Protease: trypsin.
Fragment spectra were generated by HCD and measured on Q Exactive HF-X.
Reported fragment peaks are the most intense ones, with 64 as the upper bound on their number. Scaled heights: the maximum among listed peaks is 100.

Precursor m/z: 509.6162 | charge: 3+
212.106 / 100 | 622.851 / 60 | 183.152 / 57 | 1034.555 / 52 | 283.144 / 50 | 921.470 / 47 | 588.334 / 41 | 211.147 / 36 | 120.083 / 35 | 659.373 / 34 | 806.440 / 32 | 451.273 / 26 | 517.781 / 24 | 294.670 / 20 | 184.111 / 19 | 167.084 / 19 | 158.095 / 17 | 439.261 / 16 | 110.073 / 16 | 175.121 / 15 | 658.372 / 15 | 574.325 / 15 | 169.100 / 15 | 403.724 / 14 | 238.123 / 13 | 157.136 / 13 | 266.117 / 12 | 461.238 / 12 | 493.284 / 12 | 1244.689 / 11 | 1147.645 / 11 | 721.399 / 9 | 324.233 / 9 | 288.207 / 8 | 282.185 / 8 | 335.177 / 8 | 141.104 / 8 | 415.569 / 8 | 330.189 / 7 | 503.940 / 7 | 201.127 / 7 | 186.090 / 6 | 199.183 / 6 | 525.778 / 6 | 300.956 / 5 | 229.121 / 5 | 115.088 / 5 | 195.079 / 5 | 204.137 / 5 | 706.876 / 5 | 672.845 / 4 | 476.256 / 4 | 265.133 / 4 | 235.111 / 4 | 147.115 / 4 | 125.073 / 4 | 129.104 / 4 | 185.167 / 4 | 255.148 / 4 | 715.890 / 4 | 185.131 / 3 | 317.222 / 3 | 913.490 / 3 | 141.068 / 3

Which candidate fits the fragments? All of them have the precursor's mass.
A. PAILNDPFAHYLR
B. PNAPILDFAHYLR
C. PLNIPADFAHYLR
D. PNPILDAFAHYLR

B; PNAPILDFAHYLR.

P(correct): 0.99
Explained peaks:
- 110.073: imm(H)
- 120.083: imm(F)
- 141.104: internal AP-CO
- 158.095: y1-NH3
- 169.100: internal AP
- 175.121: y1
- 183.152: internal PI-CO
- 184.111: a2
- 186.090: internal NA
- 195.079: b2-NH3
- 201.127: internal LD-CO
- 211.147: internal PI
- 212.106: b2
- 229.121: internal LD
- 255.148: a3
- 265.133: b3-H2O
- 266.117: b3-NH3
- 282.185: internal API
- 283.144: b3
- 288.207: y2
- 294.670: y4^2
- 324.233: internal PIL
- 330.189: y5^2
- 403.724: y6^2
- 415.569: y10^3
- 439.261: internal PILD
- 451.273: y3
- 461.238: y7^2
- 476.256: b5-NH3
- 493.284: b5
- 503.940: prec-NH3^3
- 517.781: y8^2
- 574.325: y9^2
- 588.334: y4
- 622.851: y10^2
- 658.372: y11^2
- 659.373: y5
- 706.876: y12-NH3^2
- 721.399: b7
- 806.440: y6
- 921.470: y7
- 1034.555: y8
- 1147.645: y9
- 1244.689: y10